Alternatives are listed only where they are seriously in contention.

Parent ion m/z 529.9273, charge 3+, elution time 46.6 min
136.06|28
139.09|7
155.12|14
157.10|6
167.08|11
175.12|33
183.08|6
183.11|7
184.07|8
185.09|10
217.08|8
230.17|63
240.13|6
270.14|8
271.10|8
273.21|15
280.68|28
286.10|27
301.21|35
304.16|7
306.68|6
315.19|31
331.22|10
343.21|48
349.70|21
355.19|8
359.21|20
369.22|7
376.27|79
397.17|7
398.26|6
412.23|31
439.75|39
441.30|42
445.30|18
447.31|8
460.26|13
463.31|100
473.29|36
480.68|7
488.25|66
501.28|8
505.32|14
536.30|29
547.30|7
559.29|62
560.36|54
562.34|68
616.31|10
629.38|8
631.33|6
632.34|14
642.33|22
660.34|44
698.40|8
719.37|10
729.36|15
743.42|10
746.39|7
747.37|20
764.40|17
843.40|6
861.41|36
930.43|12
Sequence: [+229.1629]-EEATSNS[+79.9663]PSK[+229.1629], 99%
Mods: a TMT 6/10/11-plex tag on the N-terminus, phosphorylation on S7 and a TMT 6/10/11-plex tag on K10; Elemental formula: C57[13C]8H109N14[15N]2O27P; Error: +0.4 ppm; Share of listed intensity explained: 54%
Assignments:
- y2, 463.31
- y1, 376.27
- b2, 488.25
- intact tag, 230.17
- b3, 559.29
- y3, 560.36
- b4, 660.34
- b6, 861.41
- y4-H3PO4^2+, 315.19
- y3^2+, 280.68
- b4-H2O, 642.33
- b1, 359.21
- b5, 747.37
- y2-H2O, 445.30
- b5-H2O, 729.36
- a4, 632.34
- a2, 460.26
- b7-H3PO4, 930.43
- internal PS-H2O, 167.08
- a5, 719.37
- y5-H3PO4, 743.42
- internal PS, 185.09
- a1, 331.22
- y4-H3PO4, 629.38
- internal PS-CO, 157.10
- b6-H2O, 843.40

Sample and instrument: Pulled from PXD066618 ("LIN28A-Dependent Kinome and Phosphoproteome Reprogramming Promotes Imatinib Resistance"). In terms of species, the sample is from Homo sapiens. The study compares the proteome and phosphoproteome of the K562 chronic myeloid leukemia cell line with an imatinib-resistant derivative (ImR), cultured with or without imatinib, to find mediators of tyrosine kinase inhibitor resistance. Further TMT plexes compare ImR cells with LIN28A shRNA knockdown against scrambled control, and K562 cells overexpressing LIN28A against empty vector. Each run is a high-pH fraction of one multiplexed TMT-11plex pool, so conditions are mixed within each run. Recorded for this sample: material: cells; medium: IMDM with GlutaMAX and 10% fetal bovine serum; extract: pSer/pThr phosphopeptides (Ti4+-IMAC). Protein digestion was performed with trypsin. Acquisition details: instrument Q Exactive Plus, fragmentation HCD.